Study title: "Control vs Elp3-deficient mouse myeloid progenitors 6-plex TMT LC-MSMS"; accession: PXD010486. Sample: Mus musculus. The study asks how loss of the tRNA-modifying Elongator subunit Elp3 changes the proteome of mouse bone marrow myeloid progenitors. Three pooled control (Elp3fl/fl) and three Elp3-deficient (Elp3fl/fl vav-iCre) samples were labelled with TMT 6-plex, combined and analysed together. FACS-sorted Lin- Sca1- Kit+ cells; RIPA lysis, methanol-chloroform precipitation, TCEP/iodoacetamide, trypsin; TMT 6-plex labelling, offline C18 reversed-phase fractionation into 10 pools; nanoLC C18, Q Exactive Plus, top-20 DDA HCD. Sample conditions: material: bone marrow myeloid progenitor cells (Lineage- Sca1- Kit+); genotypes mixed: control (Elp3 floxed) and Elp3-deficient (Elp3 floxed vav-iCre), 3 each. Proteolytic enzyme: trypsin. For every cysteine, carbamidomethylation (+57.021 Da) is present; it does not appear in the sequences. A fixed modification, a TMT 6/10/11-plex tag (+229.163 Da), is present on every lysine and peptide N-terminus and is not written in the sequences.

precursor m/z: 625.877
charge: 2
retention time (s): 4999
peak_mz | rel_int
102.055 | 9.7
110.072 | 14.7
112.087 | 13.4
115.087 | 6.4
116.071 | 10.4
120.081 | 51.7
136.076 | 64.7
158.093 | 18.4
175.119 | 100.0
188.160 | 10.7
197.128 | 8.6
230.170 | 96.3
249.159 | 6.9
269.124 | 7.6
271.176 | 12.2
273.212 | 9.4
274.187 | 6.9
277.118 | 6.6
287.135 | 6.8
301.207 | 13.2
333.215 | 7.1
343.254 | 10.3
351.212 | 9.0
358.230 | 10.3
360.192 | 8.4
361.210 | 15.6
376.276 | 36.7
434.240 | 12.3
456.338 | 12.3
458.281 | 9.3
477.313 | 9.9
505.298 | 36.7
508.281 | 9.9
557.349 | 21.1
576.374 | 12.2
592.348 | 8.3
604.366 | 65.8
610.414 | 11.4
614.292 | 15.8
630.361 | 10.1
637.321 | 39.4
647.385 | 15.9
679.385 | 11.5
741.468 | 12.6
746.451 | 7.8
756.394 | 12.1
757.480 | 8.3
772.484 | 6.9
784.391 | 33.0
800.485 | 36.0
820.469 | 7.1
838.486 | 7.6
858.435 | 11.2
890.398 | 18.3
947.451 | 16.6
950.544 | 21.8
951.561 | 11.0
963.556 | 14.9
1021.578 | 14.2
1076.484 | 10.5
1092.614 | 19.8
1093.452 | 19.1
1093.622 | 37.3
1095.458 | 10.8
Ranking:
1. AGFVPVYLR (prob. 99%)
Chemical formula: C58[13C]4H96N13[15N]O13; Share of listed intensity explained: 53%; Cleavages seen: 7 of 8; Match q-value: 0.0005; From protein: RNA cytidine acetyltransferase (Nat10, Q8K224); Measured neutral mass: 1249.739 Da
Ions assigned: 175.119 = y(1), 230.170 = whole tag, 604.366 = b(4), 136.076 = immonium Y, 120.081 = immonium F, 505.298 = b(3), 800.485 = b(6), 950.544 = y(8), 158.093 = y(1)-NH3, 647.385 = y(5), 963.556 = b(7), 112.087 = immonium R-NH3, 301.207 = b(1), 434.240 = y(3)-NH3, 271.176 = y(2)-NH3, 576.374 = a(4), 358.230 = b(2), 630.361 = y(5)-NH3, 273.212 = a(1), 197.128 = int. VP, 360.192 = int. PVY, 746.451 = y(6)
Another precursor seems to contribute: MFEFYER (2+), giving 508.281 = b(2), 614.292 = y(4), 637.321 = b(3), 784.391 = b(4), 947.451 = b(5)